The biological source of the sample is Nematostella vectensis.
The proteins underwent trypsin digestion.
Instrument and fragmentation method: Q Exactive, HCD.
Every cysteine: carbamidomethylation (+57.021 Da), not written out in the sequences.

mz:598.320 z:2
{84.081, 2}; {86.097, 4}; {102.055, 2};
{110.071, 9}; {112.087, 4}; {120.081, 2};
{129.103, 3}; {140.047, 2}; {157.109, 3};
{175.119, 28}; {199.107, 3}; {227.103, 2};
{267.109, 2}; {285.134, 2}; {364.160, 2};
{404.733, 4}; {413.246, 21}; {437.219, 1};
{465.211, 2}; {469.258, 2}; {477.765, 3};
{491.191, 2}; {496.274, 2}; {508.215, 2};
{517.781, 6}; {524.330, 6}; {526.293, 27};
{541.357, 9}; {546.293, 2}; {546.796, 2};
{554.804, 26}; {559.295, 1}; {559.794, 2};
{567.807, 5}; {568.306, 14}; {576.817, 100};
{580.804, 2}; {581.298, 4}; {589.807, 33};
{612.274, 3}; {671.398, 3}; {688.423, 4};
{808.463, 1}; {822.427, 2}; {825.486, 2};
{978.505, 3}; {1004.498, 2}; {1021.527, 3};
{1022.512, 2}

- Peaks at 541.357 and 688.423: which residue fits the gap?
  A gap of 147.066 fits phenylalanine (F), residue mass 147.068.

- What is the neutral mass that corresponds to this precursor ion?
  The expression (m/z − 1.00728) × 2 evaluates to 1194.625 Da.

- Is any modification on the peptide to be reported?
  Yes, record carbamylation on the N-terminus.

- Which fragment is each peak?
  precursor-NH3++ = 589.807 | y1+ = 175.119 | y8++ = 526.293 | y6++ = 413.246 | y4+ = 541.357 | Imm-H = 110.071 | y8-NH3++ = 517.781 | y4-NH3+ = 524.330 | y6-NH3++ = 404.733 | Imm-L/I = 86.097 | Imm-R-NH3 = 112.087 | y5+ = 688.423 | y5-NH3+ = 671.398 | b8+ = 1021.527 | y7++ = 477.765 | int. PE-CO = 199.107 | y1-H2O+ = 157.109 | int. HF = 285.134 | int. PEH = 364.160 | int. PE = 227.103 | Imm-F = 120.081 | Imm-E = 102.055 | y6+ = 825.486 | y7-NH3++ = 469.258 | b8-NH3+ = 1004.498 | int. EH = 267.109 | b4+ = 508.215 | y6-NH3+ = 808.463

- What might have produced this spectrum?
  (carb)-TPEHFPIRR
Estimated probability: 90%

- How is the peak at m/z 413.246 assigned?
  Peak m/z 413.246 -> y6++: the last 6 residues (HFPIRR), charge 2+.

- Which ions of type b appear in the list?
  b4 and b8.

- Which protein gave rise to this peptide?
  Vitellogenin (NEMVEDRAFT_v1g205229, A7S177), residues 506 to 514.